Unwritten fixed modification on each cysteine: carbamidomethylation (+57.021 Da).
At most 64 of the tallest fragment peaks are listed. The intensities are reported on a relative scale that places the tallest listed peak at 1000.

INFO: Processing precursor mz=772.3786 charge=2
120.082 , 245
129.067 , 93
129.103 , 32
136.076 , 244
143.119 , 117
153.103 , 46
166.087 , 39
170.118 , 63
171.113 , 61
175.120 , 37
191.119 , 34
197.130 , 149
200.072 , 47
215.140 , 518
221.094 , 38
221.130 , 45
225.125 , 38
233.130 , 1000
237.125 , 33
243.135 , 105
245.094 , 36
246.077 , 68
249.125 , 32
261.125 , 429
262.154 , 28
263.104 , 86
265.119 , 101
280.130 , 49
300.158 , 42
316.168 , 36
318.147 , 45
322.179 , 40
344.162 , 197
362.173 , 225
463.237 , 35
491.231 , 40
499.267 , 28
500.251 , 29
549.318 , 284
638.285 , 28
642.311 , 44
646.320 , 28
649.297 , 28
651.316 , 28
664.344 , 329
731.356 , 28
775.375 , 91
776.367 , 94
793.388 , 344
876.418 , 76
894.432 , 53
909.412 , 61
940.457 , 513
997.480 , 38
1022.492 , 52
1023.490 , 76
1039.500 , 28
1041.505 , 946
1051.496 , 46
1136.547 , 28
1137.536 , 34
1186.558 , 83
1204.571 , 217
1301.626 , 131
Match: EIPYTFEDRINF
Match probability: 0.99
Modified residues: none
Error: +4.7 ppm
Source protein: Serine hydroxymethyltransferase, mitochondrial (SHMT2, P34897)
Taxon: Homo sapiens
Observed mass: 1542.743 Da
Matched peaks: 120.08 = immonium F, 136.08 = immonium Y, 166.09 = y(1), 215.14 = a(2), 221.13 = internal TF-CO, 225.13 = b(2)-H2O, 233.13 = internal PY-CO, 237.13 = internal YT-CO, 243.14 = b(2), 249.13 = internal TF, 261.13 = internal PY, 263.10 = y(2)-NH3, 265.12 = internal YT, 280.13 = y(2), 322.18 = b(3)-H2O, 344.16 = internal PYT-H2O, 362.17 = internal PYT, 499.27 = internal DRIN, 549.32 = y(4), 638.29 = internal PYTFE, 642.31 = y(10)-H2O 2+, 651.32 = y(10) 2+, 664.34 = y(5), 775.38 = y(6)-H2O, 776.37 = y(6)-NH3, 793.39 = y(6), 940.46 = y(7), 1023.49 = y(8)-H2O, 1041.51 = y(8), 1186.56 = y(9)-H2O, 1204.57 = y(9), 1301.63 = y(10)

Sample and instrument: The sample is from Homo sapiens. Fragment ions were generated by HCD.